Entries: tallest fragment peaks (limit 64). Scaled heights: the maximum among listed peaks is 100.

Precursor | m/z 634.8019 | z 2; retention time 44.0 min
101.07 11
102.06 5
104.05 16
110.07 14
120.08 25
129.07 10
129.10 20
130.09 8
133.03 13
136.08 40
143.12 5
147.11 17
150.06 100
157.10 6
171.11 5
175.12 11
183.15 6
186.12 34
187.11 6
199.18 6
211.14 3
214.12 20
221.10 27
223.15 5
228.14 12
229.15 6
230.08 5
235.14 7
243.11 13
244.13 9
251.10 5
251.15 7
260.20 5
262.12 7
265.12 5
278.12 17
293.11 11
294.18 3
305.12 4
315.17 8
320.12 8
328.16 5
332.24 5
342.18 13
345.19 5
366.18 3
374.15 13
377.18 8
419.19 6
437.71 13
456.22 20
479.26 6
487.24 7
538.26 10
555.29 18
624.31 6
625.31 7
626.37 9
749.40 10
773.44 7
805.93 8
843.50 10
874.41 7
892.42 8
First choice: NVNQVSYSVGAM
Confidence: high
Competing matches: nothing close
PTMs: none; Calculated monoisotopic mass: 1267.5867 Da; Error: +2.0 ppm; Share of listed intensity explained: 60%; Backbone bonds with an ion: 8 of 11; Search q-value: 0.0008; Source protein: Myosin heavy chain, muscle (PSYICH_LOCUS1747, A0A9P0CBR1); Position in protein: 415-426; Observed mass: 1267.589 Da; Cleavage: one end was not made by the enzyme; Residues the ladder does not order: N1-V2, S6-S8
Annotation: 150.06 y1, 136.08 imm Y, 186.12 a2, 221.10 y2, 129.10 int VG-CO, 214.12 b2, 456.22 b4, 555.29 b5, 278.12 y3, 104.05 imm M, 243.11 int NQ, 342.18 int VNQ, 228.14 int QV, 101.07 imm Q, 129.07 int GA, 538.26 b5-NH3, 244.13 int SVG, 377.18 y4, 315.17 int QVS, 892.42 b8, 874.41 b8-H2O, 157.10 int VG, 187.11 int VS, 624.31 b6-H2O, 251.10 int SY, 328.16 b3

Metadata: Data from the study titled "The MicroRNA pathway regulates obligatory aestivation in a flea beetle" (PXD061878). The biological material was derived from Psylliodes chrysocephalus. Conditions of this sample: material: whole body, adult females (pool of 4). The peptides come from proteins digested with trypsin. Measured on Q Exactive (HCD).